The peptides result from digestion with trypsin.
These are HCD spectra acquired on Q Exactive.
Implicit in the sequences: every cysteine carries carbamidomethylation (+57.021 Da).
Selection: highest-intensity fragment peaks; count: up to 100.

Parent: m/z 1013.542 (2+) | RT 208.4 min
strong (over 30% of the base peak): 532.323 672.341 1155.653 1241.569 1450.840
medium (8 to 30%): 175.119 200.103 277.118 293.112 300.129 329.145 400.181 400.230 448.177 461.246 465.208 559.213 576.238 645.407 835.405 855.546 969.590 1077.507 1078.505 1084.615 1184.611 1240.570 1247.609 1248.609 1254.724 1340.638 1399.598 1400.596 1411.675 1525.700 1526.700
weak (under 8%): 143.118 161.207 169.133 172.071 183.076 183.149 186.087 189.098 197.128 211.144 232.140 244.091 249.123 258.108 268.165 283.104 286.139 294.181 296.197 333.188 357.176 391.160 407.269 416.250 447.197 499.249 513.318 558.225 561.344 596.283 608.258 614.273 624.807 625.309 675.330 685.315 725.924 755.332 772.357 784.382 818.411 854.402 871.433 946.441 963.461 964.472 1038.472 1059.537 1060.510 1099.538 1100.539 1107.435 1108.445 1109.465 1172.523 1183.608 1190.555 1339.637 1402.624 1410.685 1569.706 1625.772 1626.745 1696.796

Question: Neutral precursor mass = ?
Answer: Using (m/z − 1.00728) × 2, the mass is 2025.069 Da.

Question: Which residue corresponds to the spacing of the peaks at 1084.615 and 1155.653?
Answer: The spacing comes out at 71.038. That corresponds to alanine (A), residue mass 71.037.

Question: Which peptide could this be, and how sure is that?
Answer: FENGQPVVADNPIIPFIR
Assignment confidence: very strong
Also possible: n/a

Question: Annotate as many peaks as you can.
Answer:
| m/z | ion |
|---|---|
| 175.119 | y1 |
| 532.323 | y4 |
| 645.407 | y5 |
| 855.546 | y7 |
| 969.590 | y8 |
| 1084.615 | y9 |
| 1155.653 | y10 |
| 1254.724 | y11 |
| 1450.840 | y13 |
| 725.924 | y13²⁺ |
| 277.118 | b2 |
| 391.160 | b3 |
| 448.177 | b4 |
| 576.238 | b5 |
| 772.357 | b7 |
| 871.433 | b8 |
| 558.225 | b5-H2O |
| 559.213 | b5-NH3 |
| 755.332 | b7-NH3 |
| 854.402 | b8-NH3 |
| 249.123 | a2 |
| 286.139 | VAD internal |
| 296.197 | PVV internal |
| 300.129 | NGQ internal |
| 400.181 | VADN internal |

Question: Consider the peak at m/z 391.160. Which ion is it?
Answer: What appears at m/z 391.160 is b3, namely the first 3 residues (FEN), charge 1+.

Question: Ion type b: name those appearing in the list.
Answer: b2, b3, b4, b5, b7 and b8.

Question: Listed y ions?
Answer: y1, y4, y5, y7, y8, y9, y10, y11 and y13.